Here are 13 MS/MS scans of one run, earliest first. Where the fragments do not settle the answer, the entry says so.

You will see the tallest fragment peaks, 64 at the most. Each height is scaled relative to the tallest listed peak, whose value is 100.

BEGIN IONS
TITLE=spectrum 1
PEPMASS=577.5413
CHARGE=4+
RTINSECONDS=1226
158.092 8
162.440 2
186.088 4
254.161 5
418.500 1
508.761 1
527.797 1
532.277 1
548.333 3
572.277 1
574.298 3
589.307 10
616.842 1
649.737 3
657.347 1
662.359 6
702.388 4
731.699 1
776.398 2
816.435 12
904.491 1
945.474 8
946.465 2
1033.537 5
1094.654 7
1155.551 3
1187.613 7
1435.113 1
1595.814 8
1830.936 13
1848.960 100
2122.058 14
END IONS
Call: NASADPRPPVNNKENLGEQTR
Est. probability: 90%
Competing matches: none
Fragment matches:
1848.960	y16
2122.058	y19
1830.936	y16-H2O
1595.814	y14
158.092	a2
254.161	internal PR
186.088	b2
946.465	y8
572.277	y5-H2O
731.699	y20 3+

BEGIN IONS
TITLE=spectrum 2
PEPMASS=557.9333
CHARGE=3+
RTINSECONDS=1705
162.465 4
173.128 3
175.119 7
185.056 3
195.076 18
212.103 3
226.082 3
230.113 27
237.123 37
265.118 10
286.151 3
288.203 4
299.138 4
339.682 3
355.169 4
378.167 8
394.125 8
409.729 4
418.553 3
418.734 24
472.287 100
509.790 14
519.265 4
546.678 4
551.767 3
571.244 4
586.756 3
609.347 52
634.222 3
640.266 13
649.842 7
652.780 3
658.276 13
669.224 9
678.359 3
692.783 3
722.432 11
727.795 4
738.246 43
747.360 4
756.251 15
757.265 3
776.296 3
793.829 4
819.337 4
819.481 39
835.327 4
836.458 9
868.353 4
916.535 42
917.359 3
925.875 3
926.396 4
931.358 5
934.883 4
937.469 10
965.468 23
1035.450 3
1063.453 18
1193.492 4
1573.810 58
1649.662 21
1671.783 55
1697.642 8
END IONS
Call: RES(+79.97)SESPPIHPLSR
Est. probability: 60%
Competing matches: RESS(+79.97)ESPPIHPLSR (prob. 40%)
Fragment matches (best match):
472.287	y4
1671.783	p
609.347	y5
738.246	b6-H2O
916.535	y8
819.481	y7
965.468	b9-H3PO4
1063.453	b9
756.251	b6
658.276	b6-H3PO4
722.432	y6
669.224	b5
378.167	b7-H3PO4 2+
175.119	y1
571.244	b5-H3PO4
355.169	b3-H3PO4
286.151	b2
551.767	b10-H3PO4 2+
1035.450	a9

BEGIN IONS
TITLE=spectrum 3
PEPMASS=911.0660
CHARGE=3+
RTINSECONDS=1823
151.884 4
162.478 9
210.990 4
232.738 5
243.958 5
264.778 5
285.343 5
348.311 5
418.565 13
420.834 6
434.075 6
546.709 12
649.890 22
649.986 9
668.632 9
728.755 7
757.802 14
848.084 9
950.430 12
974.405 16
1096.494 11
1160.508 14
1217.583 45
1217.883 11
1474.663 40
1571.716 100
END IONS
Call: KGGDKEDEDEGPPC(+57.02)GPIAC(+57.02)NETVEK
Est. probability: 60%
Competing matches: none
Fragment matches:
1571.716	y14
1217.583	y11
1474.663	y13
974.405	b9
757.802	b14 2+
950.430	y8

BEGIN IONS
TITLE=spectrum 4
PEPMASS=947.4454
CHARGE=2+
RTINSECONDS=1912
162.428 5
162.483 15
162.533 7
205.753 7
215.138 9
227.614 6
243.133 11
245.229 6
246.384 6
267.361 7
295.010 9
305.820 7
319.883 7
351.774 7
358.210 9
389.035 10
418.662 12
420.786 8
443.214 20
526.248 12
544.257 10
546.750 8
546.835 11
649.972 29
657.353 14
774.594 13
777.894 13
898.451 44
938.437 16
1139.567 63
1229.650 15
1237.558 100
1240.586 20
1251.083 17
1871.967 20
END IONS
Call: IEEALTPESSPSKS(+79.97)PNK
Est. probability: 50%
Competing matches: IEEALTPESSPS(+79.97)KSPNK (prob. 15%); IEEALTPESS(+79.97)PSKSPNK (prob. 15%); IEEALTPES(+79.97)SPSKSPNK (prob. 10%)
Fragment matches (best match):
1237.558	y11
1139.567	y11-H3PO4
898.451	p-H3PO4 2+
443.214	b4
938.437	p-H2O 2+
657.353	b6
243.133	b2
358.210	y3
215.138	a2

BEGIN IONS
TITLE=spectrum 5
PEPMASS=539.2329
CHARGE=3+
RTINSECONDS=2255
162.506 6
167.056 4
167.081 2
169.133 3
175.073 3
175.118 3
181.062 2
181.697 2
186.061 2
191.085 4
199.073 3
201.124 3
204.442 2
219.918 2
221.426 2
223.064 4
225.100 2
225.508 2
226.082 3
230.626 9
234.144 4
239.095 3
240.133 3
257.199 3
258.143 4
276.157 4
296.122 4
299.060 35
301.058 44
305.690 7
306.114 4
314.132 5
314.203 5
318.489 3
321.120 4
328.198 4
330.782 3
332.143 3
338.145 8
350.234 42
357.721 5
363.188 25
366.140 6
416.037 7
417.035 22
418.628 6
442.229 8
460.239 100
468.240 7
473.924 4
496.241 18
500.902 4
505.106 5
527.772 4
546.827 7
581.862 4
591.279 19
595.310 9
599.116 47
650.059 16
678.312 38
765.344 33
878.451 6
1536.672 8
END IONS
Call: KKT(+79.97)VS(+79.97)FSSMPSEK
Est. probability: 95%
Competing matches: none
Fragment matches:
460.239	y4
678.312	y6
765.344	y7
363.188	y3
591.279	y5
230.626	y4 2+
442.229	y4-H2O
314.132	internal PSE
276.157	y2
296.122	internal PSE-H2O
306.114	internal SSM
258.143	y2-H2O
257.199	b2

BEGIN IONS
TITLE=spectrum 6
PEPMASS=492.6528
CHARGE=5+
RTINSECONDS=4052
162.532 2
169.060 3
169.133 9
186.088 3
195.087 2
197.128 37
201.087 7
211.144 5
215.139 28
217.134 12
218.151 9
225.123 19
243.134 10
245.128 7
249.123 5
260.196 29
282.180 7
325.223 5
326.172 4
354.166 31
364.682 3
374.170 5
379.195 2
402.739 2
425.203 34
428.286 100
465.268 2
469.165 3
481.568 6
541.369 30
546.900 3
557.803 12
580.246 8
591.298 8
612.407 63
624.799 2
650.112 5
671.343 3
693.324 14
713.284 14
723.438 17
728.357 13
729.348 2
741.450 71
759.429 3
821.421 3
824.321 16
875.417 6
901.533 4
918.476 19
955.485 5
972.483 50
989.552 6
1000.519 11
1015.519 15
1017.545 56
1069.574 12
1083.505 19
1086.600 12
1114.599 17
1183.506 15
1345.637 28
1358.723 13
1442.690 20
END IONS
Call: GQGHAEIKPVPPFEPFHSEDLK
Est. probability: 99%
Competing matches: none
Fragment matches:
1017.545	b10
972.483	y8
260.196	y2
1345.637	y11
1442.690	y12
918.476	b9
1083.505	y9-H2O
1114.599	b11
713.284	internal PFHSED
693.324	b7
1358.723	b13
728.357	y6
557.803	b11 2+
1086.600	a11
1000.519	b10-NH3
580.246	b6
591.298	y5
989.552	a10
481.568	y12 3+
875.417	y7
325.223	internal KPV
374.170	internal PFE
469.165	internal HSED
671.343	b13-NH3 2+
364.682	y6 2+
169.060	b2-NH3
821.421	b8
186.088	b2
624.799	y10 2+

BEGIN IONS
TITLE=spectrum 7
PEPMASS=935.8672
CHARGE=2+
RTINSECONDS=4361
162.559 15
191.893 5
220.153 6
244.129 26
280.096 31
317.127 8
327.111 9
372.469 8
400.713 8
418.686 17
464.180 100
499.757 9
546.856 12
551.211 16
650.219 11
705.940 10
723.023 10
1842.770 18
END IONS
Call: RLSQSS(+79.97)LES(+79.97)ATSPSC(+57.02)T
Est. probability: 10%
Competing matches: RLSQS(+79.97)SLES(+79.97)ATSPSC(+57.02)T (prob. 5%); RLS(+79.97)QSSLES(+79.97)ATSPSC(+57.02)T (prob. 5%); RLSQS(+79.97)S(+79.97)LESATSPSC(+57.02)T (prob. 5%)
Fragment matches (best match):
464.180	y4
280.096	y2
551.211	y5

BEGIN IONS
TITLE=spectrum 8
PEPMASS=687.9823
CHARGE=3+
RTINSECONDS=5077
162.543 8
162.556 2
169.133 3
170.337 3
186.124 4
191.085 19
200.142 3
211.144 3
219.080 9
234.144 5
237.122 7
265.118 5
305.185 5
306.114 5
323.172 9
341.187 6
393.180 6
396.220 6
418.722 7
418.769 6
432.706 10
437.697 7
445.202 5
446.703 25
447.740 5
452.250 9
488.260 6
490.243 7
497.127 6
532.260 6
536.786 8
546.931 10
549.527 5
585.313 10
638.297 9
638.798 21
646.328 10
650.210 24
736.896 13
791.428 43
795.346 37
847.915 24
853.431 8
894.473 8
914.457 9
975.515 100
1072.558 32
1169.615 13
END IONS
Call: SMSPHSVS(+79.97)PPPSPEIFASK
Est. probability: 65%
Competing matches: SMSPHS(+79.97)VSPPPSPEIFASK (prob. 20%); SMS(+79.97)PHSVSPPPSPEIFASK (prob. 10%)
Fragment matches (best match):
975.515	y9
791.428	y7
795.346	b8-H3PO4
1072.558	y10
446.703	b9-H3PO4 2+
191.085	a2
1169.615	y11
585.313	y11 2+
452.250	y4
219.080	b2
536.786	y10 2+
488.260	y9 2+
396.220	y7 2+
306.114	b3
234.144	y2
305.185	y3

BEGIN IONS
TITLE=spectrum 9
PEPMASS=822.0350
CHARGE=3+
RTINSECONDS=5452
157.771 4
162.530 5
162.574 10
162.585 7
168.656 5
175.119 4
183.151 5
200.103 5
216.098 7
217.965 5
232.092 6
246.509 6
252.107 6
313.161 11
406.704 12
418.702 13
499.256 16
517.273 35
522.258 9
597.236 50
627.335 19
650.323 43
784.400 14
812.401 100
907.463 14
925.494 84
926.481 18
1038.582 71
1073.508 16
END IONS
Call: VAAHTANFLLNTSS(+79.97)GTTTPASS(+79.97)R
Est. probability: 10%
Competing matches: VAAHTANFLLNTSS(+79.97)GTTTPAS(+79.97)SR (prob. 10%); VAAHTANFLLNTS(+79.97)SGTTTPASS(+79.97)R (prob. 10%); VAAHTANFLLNTS(+79.97)SGTTTPAS(+79.97)SR (prob. 5%)
Fragment matches (best match):
812.401	b8
925.494	b9
1038.582	b10
597.236	y5
627.335	b12 2+
499.256	y5-H3PO4
784.400	b16-H3PO4 2+
907.463	b9-H2O
406.704	b8 2+
216.098	internal NT
175.119	y1

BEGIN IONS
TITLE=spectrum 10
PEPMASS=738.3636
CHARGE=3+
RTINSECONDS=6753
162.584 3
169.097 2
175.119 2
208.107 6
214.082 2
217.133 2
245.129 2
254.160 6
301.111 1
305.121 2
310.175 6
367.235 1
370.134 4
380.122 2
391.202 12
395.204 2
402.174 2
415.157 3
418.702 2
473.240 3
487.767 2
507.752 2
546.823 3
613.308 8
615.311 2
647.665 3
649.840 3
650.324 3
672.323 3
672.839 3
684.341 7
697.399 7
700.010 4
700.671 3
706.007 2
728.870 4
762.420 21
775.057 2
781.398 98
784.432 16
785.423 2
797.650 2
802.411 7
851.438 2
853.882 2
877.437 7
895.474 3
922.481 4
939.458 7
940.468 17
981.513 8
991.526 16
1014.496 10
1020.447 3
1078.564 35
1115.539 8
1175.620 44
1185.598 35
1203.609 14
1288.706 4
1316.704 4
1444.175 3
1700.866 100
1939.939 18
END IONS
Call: RPSVSLGSSS(+79.97)PPSLPAFAGYR
Est. probability: 70%
Competing matches: RPSVSLGSS(+79.97)SPPSLPAFAGYR (prob. 30%)
Fragment matches (best match):
781.398	y7
1175.620	y11
1078.564	y10
784.432	b8
391.202	y7 2+
981.513	y9
613.308	y5
684.341	y6
697.399	b7
254.160	b2
1020.447	b10-H2O
162.584	b3-NH3 2+
175.119	y1
169.097	internal PA
395.204	y3

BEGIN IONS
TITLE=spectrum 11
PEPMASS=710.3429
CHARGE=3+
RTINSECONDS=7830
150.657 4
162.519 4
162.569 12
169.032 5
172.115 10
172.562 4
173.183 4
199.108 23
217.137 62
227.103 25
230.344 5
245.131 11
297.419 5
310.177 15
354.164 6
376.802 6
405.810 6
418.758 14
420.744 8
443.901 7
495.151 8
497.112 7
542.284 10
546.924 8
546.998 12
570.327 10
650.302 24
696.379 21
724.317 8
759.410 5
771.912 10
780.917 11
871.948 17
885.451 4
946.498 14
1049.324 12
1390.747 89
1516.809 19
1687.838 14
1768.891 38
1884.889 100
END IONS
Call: MLPETS(+79.97)PPLHYNVFLYK
Est. probability: 85%
Competing matches: MLPET(+79.97)SPPLHYNVFLYK (prob. 5%)
Fragment matches (best match):
1884.889	y15
1390.747	y11
217.137	a2
227.103	internal PE
199.108	internal PE-CO
310.177	y2
946.498	y7
245.131	b2
780.917	y13-H3PO4 2+
542.284	y8 2+
570.327	y4
495.151	internal PETS(+79.97)

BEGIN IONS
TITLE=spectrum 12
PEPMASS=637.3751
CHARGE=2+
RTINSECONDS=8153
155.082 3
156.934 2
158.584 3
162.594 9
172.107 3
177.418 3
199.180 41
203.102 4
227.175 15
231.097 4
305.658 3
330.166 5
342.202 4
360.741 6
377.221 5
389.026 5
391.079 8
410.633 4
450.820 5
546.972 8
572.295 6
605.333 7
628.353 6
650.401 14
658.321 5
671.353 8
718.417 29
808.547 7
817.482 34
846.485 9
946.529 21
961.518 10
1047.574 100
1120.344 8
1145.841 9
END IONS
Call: LITEVLVEVMK
Est. probability: 99%
Competing matches: none
Fragment matches:
1047.574	y9
199.180	a2
817.482	y7
718.417	y6
946.529	y8
227.175	b2
605.333	y5
330.166	internal TEV
377.221	y3
203.102	internal TE-CO
342.202	internal EVL
231.097	internal TE

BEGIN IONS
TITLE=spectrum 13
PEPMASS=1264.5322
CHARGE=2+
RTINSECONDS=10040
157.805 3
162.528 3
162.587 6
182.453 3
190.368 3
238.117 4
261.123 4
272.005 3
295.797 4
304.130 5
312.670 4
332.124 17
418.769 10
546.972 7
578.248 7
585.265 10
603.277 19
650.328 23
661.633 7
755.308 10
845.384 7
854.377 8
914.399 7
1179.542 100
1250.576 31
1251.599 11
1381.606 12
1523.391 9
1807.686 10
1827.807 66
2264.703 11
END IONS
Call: DS(+79.97)FIGTPYWMAPEVVMC(+57.02)ETSK
Est. probability: 60%
Competing matches: DSFIGT(+79.97)PYWMAPEVVMC(+57.02)ETSK (prob. 30%)
Fragment matches (best match):
1179.542	y10
1827.807	y15
1250.576	y11
603.277	b6-H3PO4
332.124	b3-H3PO4
1381.606	y12
755.308	y6
854.377	y7
914.399	y15 2+
261.123	internal PY

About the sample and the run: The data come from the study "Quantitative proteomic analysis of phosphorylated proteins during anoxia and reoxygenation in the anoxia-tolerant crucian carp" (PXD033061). The specimen is from Carassius carassius. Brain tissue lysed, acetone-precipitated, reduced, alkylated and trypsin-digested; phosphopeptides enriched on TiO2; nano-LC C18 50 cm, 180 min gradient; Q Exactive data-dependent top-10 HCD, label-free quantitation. The sample: material: brain; extract: phosphopeptides (TiO2 enrichment). Protein digestion was performed with trypsin. Acquisition instrument: Q Exactive.